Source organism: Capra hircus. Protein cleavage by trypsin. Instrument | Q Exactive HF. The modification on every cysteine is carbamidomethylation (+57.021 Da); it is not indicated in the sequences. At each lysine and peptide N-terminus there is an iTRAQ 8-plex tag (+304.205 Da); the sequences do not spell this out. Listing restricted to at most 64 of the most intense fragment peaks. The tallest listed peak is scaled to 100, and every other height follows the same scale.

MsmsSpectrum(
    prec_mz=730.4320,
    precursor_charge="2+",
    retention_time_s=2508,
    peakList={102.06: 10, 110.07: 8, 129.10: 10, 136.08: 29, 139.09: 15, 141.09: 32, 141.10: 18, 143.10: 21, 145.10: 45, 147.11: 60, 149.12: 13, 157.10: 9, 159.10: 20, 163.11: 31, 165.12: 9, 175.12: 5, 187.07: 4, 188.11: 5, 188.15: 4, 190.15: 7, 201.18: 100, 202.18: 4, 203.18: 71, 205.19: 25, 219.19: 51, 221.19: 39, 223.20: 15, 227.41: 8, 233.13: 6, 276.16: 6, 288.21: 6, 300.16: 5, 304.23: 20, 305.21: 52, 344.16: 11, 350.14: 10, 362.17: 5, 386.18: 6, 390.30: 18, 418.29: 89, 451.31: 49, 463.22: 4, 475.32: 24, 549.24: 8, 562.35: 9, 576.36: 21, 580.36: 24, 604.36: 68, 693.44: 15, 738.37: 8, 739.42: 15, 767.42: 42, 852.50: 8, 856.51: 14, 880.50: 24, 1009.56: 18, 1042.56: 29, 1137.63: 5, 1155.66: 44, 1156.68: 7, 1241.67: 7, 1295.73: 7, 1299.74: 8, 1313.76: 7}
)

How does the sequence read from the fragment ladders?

Charge 2+ and m/z 730.4320 put the neutral mass of the precursor at 1458.849 Da.

In the y series, reading runs from the C-terminus and begins at water plus a proton (19.018):
y1 451.31: +432.29 = K(+304.21)
y2 580.36: +129.05 = E
y3 693.44: +113.08 = L/I
y4 856.51: +163.07 = Y
y6 1042.56: +186.05 = a gap (could be A + D, or E + G, in either order)
From the end of the y ladder to the whole peptide (MH+): 417.30 = L/I with the terminal +304.21

b ladder from the N-terminus, baseline proton = 1.007:
b1 418.29: +417.28 = L/I with the terminal +304.21
b2 475.32: +57.03 = G
b3 604.36: +129.04 = E
b4 767.42: +163.06 = Y
b5 880.50: +113.08 = L/I
b6 1009.56: +129.06 = E
Going from the last b ion to the whole peptide (MH+ minus water): 432.29 = K(+304.21)

We match the spectrum to IGEYLEK, calculated mass 1458.854 Da. These steps cannot tell L from I.

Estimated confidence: 99%
Peak assignments: {"E immonium": 102.06, "Y immonium": 136.08, "intact tag": 305.21, "internal GEY": 350.14, "a1+": 390.30, "b1+": 418.29, "y1+": 451.31, "b2+": 475.32, "y2-H2O+": 562.35, "a3+": 576.36, "y2+": 580.36, "b3+": 604.36, "y3+": 693.44, "a4+": 739.42, "b4+": 767.42, "a5+": 852.50, "y4+": 856.51, "b5+": 880.50, "b6+": 1009.56, "y6+": 1042.56}